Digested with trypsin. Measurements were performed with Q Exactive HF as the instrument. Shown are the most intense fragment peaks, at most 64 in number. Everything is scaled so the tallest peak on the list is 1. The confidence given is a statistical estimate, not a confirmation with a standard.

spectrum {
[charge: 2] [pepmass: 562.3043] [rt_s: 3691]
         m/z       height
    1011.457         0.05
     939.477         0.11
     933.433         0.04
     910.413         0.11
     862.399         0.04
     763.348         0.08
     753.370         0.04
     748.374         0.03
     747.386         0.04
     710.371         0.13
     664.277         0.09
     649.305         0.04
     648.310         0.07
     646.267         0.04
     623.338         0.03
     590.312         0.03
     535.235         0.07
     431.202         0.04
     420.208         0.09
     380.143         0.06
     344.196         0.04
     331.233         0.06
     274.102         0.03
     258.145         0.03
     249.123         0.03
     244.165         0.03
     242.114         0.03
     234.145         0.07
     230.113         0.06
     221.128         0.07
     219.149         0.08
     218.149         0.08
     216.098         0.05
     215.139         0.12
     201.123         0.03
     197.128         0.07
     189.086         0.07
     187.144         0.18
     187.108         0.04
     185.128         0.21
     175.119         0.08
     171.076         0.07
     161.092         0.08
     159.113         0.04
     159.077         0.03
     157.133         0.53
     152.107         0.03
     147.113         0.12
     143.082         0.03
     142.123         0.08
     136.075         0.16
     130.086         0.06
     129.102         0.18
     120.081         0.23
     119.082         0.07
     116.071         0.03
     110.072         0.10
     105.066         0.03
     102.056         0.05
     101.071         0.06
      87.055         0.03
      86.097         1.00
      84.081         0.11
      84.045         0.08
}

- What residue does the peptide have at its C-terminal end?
  Lysine, symbol K.

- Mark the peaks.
  y1+ +K = 147.11; y2+ +A = 218.15; y3+ +L = 331.23; y5+ +YE = 623.34; y6+ +S = 710.37; y8+ +TQ = 939.48; b2+ +AI = 185.13; y1-H2O+ = 129.10; y1-NH3+ = 130.09; y2-NH3+ = 201.12; a2+ = 157.13; int(QS) = 216.10; int(TQ) = 230.11; int(SYE) = 380.14; imm. E-H2O = 84.05; imm. K-NH3 = 84.08; imm. L/I = 86.10; imm. Q = 101.07; imm. E = 102.06; imm. Y = 136.08

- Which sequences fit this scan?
    AITQSYELAK, 0.99
Looks chimeric with: ITFVEDGESK (2+, m/z 562.78): b2+ = 215.14; y2+ = 234.15; y4+ = 420.21; y5+ = 535.24; y6+ = 664.28; y7+ = 763.35; y8+ = 910.41; y9+ = 1011.46